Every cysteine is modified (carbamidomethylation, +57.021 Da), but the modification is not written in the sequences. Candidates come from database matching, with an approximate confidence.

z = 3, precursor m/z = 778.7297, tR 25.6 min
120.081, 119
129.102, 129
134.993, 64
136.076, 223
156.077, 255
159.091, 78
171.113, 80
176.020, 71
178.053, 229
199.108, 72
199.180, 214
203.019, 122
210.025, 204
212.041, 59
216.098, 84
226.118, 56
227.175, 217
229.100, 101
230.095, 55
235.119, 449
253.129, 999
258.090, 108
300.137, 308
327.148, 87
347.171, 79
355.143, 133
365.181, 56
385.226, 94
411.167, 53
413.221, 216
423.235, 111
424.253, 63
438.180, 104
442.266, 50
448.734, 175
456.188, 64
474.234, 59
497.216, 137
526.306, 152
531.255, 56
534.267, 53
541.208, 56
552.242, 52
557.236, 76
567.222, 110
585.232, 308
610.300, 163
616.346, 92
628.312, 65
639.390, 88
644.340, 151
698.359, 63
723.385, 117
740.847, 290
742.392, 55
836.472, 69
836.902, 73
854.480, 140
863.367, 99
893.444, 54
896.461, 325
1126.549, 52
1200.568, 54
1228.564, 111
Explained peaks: 156.077 (y1 +H), 253.129 (y2 +P), 423.235 (y4 +GL), 698.359 (y6 +FQ), 896.461 (y8 +PT), 448.734 (y8 2+), 1126.549 (y10 +TE), 740.847 (y13 2+ +PPC), 227.175 (b2 +LL), 442.266 (b4 +SQ), 854.480 (b8), 235.119 (y2-H2O), 534.267 (y5-NH3), 424.253 (b4-H2O), 723.385 (b7-H2O), 836.472 (b8-H2O), 199.180 (a2), 300.137 (internal PMA), 355.143 (internal PPC), 413.221 (internal PMAL), 456.188 (internal PPCT), 474.234 (internal PTFQ), 531.255 (internal PTFQG), 585.232 (internal PPCTE), 644.340 (internal PTFQGL), 120.081 (immonium F)
Peptide candidates:
  LLSQPMALPPCTEPTFQGLPH 90%
PTMs: only the fixed ones
Formula: C105H164N26O30S2
Calculated monoisotopic mass: 2333.1548 Da
Precursor error: +5.3 ppm
Intensity explained: 58%
Cleavages seen: 9 of 20
Protein: Uncharacterized protein C1orf50 homolog (Q5EBG8)
Residues: 179-199
Protein's organism: Mus musculus
Observed mass: 2333.167 Da
Stretches of unproven order: S3-Q4, P5-L8, P9-C11, T12-E13, P14-T15, F16-Q17, G18-L19

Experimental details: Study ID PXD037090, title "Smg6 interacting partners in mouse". Organism: Mus musculus. Conditions of this sample: material: testis lysate; treatment: immunoprecipitation with anti-SMG7. Enzymatic digestion was performed using trypsin. Fragmentation by HCD; spectra measured on LTQ Orbitrap Elite.